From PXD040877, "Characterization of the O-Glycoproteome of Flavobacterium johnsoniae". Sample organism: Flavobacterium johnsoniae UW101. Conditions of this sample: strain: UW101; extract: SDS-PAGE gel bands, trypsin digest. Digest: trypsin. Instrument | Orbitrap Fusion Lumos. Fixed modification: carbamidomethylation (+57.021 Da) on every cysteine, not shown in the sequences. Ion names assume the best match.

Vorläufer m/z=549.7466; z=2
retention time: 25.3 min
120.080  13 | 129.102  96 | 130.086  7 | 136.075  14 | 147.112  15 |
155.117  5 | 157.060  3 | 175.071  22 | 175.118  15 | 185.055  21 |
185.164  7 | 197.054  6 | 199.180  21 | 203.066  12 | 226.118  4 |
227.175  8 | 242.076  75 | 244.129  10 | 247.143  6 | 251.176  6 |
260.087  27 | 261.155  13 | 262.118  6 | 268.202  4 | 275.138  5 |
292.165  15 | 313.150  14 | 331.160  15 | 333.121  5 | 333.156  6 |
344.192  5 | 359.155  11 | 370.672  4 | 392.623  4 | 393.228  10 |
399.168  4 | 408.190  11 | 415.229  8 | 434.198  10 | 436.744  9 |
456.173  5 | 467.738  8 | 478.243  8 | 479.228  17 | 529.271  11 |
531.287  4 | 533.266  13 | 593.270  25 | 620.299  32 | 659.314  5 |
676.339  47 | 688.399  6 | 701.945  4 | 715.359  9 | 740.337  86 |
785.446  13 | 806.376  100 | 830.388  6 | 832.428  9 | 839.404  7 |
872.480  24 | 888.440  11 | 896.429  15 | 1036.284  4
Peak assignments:
147.112,y1 +K
261.155,y2 +N
408.190,y3 +M(ox)
479.228,y4 +A
593.270,y5 +N
740.337,y6 +F
370.672,y6^2
839.404,y7 +V
896.429,y8 +G
203.066,b2 +DS
260.087,b3 +G
359.155,b4 +V
129.102,y1-18
130.086,y1-17
244.129,y2-17
344.192,y3-64
415.229,y4-64
529.271,y5-64
676.339,y6-64
832.428,y8-64
185.055,b2-18
242.076,b3-18
175.071,a2
331.160,a4
333.121,internal NAM(ox)
333.156,internal FNA
120.080,imm(F)
Putative peptide: DSGVFNAM(ox)NK
Assignment confidence: 0.99
Other possibilities: none found
Calculated mass: 1097.4812 Da; Mass error: -2.3 ppm; Share of listed intensity explained: 58%; Backbone bonds with an ion: 8 of 9; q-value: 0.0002; Source protein: Candidate beta-D-/alpha-L glycosyltransferase Glycosyltransferase family 2 (Fjoh_2515, A5FGX7); Stretches of unproven order: D1-S2
Apparently also in the isolation window: YKWSVSGDR (2+), giving y1 175.118, b2 292.165, y4 434.198, b3 478.243, y5 533.266, y6 620.299, y7 806.376